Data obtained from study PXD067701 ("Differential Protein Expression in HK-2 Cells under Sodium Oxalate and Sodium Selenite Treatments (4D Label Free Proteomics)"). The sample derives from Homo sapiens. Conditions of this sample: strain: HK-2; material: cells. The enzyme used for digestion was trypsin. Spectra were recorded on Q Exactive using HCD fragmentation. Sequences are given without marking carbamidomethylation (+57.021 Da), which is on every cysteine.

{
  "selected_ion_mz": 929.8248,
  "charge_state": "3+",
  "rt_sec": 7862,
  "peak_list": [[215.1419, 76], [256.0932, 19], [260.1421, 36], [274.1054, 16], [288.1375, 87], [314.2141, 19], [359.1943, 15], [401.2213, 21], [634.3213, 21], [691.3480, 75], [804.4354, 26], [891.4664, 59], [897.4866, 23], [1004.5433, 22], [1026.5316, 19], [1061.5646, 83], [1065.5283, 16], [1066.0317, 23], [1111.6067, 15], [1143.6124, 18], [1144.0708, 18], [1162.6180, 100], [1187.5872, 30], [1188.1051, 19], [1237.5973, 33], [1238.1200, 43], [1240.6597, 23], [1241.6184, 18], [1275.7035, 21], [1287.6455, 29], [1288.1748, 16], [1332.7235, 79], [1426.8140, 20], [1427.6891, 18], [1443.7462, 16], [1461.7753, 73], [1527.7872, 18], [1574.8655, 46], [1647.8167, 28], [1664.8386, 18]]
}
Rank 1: TLVTSGVSSYQHTSVTLEFFETVVR
Confidence: fairly high, 90%
PTMs: none | Calculated monoisotopic mass: 2786.4127 Da | Precursor error: +14.3 ppm | Share of listed intensity explained: 20% | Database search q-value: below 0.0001 | Precursor neutral mass: 2786.453 Da | Order not shown by the fragments: T1-L2, T4-V7, S8-Q11, T13-V15, T16-L17, F19-R25
Fragment ions:
b2+: 215.14
y22++: 1237.60
y14-NH3+: 1647.82
y10+: 1240.66
y18++ isotope: 1066.03
y7+: 897.49
y8+: 1026.53
y13+: 1527.79
y14+: 1664.84
y18++: 1065.53